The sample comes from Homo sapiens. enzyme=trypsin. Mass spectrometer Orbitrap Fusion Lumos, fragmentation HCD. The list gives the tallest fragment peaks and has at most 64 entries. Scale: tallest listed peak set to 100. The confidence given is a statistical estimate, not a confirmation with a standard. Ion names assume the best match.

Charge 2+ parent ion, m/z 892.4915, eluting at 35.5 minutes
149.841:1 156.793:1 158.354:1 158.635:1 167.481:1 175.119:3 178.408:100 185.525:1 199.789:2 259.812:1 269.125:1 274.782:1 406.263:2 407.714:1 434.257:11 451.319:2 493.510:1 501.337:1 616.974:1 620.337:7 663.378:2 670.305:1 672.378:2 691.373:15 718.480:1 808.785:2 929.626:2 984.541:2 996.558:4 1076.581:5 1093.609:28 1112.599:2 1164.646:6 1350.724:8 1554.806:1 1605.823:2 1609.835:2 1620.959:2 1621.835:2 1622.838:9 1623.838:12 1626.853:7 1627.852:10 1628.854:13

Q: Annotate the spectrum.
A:
y1 +R: 175.119
y6: 672.378
y9 +PVQ: 996.558
y10 +P: 1093.609
y11 +A: 1164.646
y12 +W: 1350.724
b1 +[TMTpro]-E: 434.257
b2 +W: 620.337
b3 +A: 691.373
b6 +PPV: 984.541
b7 +Q: 1112.599
y10-NH3: 1076.581
a1: 406.263
a3: 663.378

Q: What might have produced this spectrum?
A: [TMTpro]-EWAPPVQNQALAR
ID confidence: very high

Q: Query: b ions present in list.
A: b1, b2, b3, b6 and b7.

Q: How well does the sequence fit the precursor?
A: The error is -1.0 ppm relative to the theoretical m/z of 892.4924.

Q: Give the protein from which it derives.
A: Testin (TES, Q9UGI8), residues 112 to 124.

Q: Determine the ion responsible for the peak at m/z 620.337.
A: The peak at m/z 620.337 is b2: the first 2 residues (EW), charge 1+.